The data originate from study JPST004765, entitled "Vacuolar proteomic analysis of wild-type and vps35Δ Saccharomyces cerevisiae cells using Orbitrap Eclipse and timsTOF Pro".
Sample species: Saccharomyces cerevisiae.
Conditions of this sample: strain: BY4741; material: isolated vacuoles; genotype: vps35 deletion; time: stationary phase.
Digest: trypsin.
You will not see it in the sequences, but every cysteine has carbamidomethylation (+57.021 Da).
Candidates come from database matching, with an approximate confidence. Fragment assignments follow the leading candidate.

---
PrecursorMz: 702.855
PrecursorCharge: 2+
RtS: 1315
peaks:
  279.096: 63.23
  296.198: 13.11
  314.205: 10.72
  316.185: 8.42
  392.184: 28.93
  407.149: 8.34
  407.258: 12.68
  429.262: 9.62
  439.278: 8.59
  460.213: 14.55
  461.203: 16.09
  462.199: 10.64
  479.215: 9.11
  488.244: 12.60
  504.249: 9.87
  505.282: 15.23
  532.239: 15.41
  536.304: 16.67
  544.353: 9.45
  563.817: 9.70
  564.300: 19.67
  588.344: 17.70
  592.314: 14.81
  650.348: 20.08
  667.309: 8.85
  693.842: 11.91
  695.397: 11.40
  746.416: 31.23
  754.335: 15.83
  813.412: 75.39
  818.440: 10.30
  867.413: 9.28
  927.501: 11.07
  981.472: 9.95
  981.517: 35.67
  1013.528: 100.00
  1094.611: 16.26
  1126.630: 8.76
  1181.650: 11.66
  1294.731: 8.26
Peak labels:
- 407.258: y3 +FLK
- 536.304: y4 +E
- 650.348: y5 +N
- 813.412: y6 +Y
- 1013.528: y8 +SL
- 1126.630: y9 +I
- 563.817: y9^2
- 279.096: b2 +YD
- 392.184: b3 +I
- 479.215: b4 +S
- 592.314: b5 +L
- 461.203: b4-18
- 564.300: a5
- 693.842: precursor-18^2
- 296.198: ISL-18 internal
- 314.205: ISL internal
- 407.149: YNE internal
- 504.249: NEFL internal
- 462.199: b4-18 13C
Peptide candidates:
1) YDISLYNEFLK	99%
PTMs: none
Backbone bonds with an ion: 7 of 10
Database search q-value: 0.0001
Residues the ladder does not order: Y1-D2, F9-K11